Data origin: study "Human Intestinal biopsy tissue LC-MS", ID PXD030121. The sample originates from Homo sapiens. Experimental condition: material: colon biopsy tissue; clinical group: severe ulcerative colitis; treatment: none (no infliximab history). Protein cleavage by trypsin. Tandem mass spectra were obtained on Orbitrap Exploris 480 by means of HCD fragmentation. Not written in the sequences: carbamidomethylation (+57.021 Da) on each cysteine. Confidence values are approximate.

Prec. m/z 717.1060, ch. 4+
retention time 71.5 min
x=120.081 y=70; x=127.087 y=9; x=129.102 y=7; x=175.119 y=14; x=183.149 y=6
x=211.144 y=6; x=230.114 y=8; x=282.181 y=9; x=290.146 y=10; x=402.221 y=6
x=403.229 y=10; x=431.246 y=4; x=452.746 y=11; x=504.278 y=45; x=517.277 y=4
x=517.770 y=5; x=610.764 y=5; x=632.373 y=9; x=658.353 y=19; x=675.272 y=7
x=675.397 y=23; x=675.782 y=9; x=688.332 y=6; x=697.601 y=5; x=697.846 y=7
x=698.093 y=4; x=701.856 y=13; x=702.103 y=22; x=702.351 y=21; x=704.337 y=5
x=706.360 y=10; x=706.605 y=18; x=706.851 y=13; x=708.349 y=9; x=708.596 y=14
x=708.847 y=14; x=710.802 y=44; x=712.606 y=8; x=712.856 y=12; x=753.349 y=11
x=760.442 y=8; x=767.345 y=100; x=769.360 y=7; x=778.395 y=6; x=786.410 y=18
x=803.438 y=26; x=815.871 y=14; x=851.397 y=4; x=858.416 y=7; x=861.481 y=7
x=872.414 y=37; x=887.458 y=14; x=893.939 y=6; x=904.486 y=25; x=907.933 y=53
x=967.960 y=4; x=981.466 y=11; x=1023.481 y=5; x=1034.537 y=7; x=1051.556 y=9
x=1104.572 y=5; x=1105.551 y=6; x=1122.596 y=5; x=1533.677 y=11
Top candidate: KGDTFSCMVGHEALPLAFTQK[Carbamyl]TIDR, probability 90%
Theoretical neutral mass: 2864.3949 Da | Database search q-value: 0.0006 | Protein: Immunoglobulin heavy constant alpha 1 (IGHA1, P01876) | Protein's organism: Homo sapiens | Residues the ladder does not order: K1-H11, E12-A13, Q20-K21
Assignments: imm F = 120.081, y1 = 175.119, LP-CO internal = 183.149, LP internal = 211.144, TQ internal = 230.114, ALP internal = 282.181, y2 = 290.146, y6 2+ = 402.221, y3 = 403.229, y7 2+ = 452.746, y4 = 504.278, y8-H2O 2+ = 517.277, y8-NH3 2+ = 517.770, b11 2+ = 610.764, y5-NH3 = 658.353, b19 3+ = 688.332, b13 2+ = 710.802, parent-H2O 4+ = 712.606, parent-NH3 4+ = 712.856, b14 2+ = 767.345, y6-NH3 = 786.410, y6 = 803.438, b15 2+ = 815.871, b16 2+ = 872.414, y7-NH3 = 887.458, y7 = 904.486, b17 2+ = 907.933, b18 2+ = 981.466, b19-NH3 2+ = 1023.481, y8 = 1051.556, y9-H2O = 1104.572, y9 = 1122.596, b14 = 1533.677